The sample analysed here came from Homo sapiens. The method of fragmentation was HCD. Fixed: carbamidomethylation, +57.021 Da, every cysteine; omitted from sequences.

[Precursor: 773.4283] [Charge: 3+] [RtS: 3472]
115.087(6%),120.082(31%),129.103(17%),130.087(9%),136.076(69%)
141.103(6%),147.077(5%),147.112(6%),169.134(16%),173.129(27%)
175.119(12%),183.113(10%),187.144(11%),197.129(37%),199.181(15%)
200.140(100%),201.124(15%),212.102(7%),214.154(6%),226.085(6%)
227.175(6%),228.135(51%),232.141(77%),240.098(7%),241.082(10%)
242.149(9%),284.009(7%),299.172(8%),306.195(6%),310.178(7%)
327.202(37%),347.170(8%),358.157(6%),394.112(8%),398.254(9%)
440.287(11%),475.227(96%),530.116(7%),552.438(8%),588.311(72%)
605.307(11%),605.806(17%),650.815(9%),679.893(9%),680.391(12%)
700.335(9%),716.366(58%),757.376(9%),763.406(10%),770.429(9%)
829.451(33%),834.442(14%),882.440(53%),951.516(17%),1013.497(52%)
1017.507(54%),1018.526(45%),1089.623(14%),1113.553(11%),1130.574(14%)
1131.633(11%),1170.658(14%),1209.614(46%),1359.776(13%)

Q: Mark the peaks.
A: 175.119 -> y(1) +R; 232.141 -> y(2) +G; 347.170 -> y(3) +D; 475.227 -> y(5) +GA; 588.311 -> y(6) +L; 716.366 -> y(7) +Q; 829.451 -> y(8) +L; 1017.507 -> y(10) +GM; 228.135 -> b(2) +NI; 327.202 -> b(3) +V; 440.287 -> b(4) +I; 679.893 -> b(14)^2; 310.178 -> b(3)-17; 1170.658 -> b(12)-18; 200.140 -> a(2); 173.129 -> internal IS-28; 183.113 -> internal IS-18; 201.124 -> internal IS; 214.154 -> internal LQ-28; 242.149 -> internal LQ; 299.172 -> internal QLG; 680.391 -> b(14)^2 isotope

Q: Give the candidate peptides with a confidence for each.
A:
1. NIVISPHGIASVLGMLQLGADGR, probability 99%

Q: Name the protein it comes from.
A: Glia-derived nexin (SERPINE2, P07093), residues 50 to 72.

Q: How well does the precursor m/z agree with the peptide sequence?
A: The deviation from the calculated m/z of 773.4265 is +2.3 ppm.

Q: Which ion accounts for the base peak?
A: Peak m/z 200.140 -> a(2): the first 2 residues (NI), charge 1+, minus CO.

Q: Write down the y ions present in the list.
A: y1, y2, y3, y5, y6, y7, y8 and y10.